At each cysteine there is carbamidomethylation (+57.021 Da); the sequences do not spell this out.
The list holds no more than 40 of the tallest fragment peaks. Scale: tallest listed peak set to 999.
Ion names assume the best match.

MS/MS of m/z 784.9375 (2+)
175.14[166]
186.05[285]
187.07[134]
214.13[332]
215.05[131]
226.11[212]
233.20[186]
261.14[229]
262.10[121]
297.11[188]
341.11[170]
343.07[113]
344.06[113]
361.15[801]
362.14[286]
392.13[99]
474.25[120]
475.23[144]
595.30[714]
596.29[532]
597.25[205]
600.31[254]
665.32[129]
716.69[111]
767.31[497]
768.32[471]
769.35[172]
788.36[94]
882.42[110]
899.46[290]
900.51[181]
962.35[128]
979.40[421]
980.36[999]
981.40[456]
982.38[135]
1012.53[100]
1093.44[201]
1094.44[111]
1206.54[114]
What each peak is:
- 600.31: y5
- 899.46: y8 +GLE
- 1012.53: y9 +I
- 261.14: b2 +IF
- 882.42: y8-NH3
- 233.20: a2
- 900.51: y8 isotope
Match: IFPGAAIGLEPQDLK - probable, 90%
Modified residues: none
Mass error: -0.3 ppm
Explained intensity: 13%
Cleavages seen: 4 of 14
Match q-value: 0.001
From protein: Acyl-[acyl-carrier-protein]--UDP-N-acetylglucosamine O-acyltransferase (lpxA, Q10ZA1)
Taxon: Trichodesmium erythraeum
Precursor neutral mass: 1567.860 Da
Residues whose order the peaks leave open: I1-F2, P3-A6, G8-E10, P11-K15

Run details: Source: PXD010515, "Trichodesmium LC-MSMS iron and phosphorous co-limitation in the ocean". Organism: Trichodesmium erythraeum IMS101. Trichodesmium erythraeum IMS101 was grown under replete, iron-limited, phosphorus-limited and Fe/P co-limited conditions. Cell lines had been selected under 380 or 750 ppm CO2 for about 7 years. The study compares label-free proteomes across nutrient and CO2 treatments with three biological replicates each. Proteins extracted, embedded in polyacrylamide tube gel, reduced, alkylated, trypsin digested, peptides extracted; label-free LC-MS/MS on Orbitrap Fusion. Recorded for this sample: strain: IMS101. The enzyme used for digestion was trypsin. MS/MS acquired on Orbitrap Fusion. Low-resolution MS/MS; allow 0.5 m/z on fragment masses.